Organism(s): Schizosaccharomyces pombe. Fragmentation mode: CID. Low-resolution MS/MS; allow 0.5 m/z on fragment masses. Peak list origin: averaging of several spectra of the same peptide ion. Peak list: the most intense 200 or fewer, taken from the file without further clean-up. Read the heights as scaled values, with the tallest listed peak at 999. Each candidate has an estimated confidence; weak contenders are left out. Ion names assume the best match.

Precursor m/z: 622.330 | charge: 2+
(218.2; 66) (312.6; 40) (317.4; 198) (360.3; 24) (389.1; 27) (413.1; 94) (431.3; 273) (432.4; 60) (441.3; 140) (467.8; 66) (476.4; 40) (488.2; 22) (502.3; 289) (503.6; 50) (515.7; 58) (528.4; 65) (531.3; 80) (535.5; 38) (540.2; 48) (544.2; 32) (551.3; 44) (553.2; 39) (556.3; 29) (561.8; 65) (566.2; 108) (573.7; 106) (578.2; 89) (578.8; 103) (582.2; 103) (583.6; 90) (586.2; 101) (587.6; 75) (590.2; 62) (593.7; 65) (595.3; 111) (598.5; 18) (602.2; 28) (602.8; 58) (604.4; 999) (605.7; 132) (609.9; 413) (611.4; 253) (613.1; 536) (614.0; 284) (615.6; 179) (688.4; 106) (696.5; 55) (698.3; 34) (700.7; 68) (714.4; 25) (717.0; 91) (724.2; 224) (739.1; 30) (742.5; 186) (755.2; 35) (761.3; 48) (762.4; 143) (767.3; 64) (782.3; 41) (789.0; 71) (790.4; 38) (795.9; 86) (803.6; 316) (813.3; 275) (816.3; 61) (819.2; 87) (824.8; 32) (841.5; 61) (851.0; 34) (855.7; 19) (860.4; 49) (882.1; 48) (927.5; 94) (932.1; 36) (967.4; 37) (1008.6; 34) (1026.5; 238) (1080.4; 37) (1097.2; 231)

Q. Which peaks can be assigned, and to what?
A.
218.2,y2
317.4,y3
431.3,y4
502.3,y5
615.6,y6
803.6,y8
441.3,b4
528.4,b5
742.5,b7
813.3,b8
927.5,b9
1026.5,b10
598.5,y6-NH3
611.4,b6-H2O
1008.6,b10-H2O
714.4,a7
613.1,precursor-H2O 2+
432.4,y4 13C

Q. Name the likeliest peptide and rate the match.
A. E(pyro)SLESTLANVAK - near certain, 99%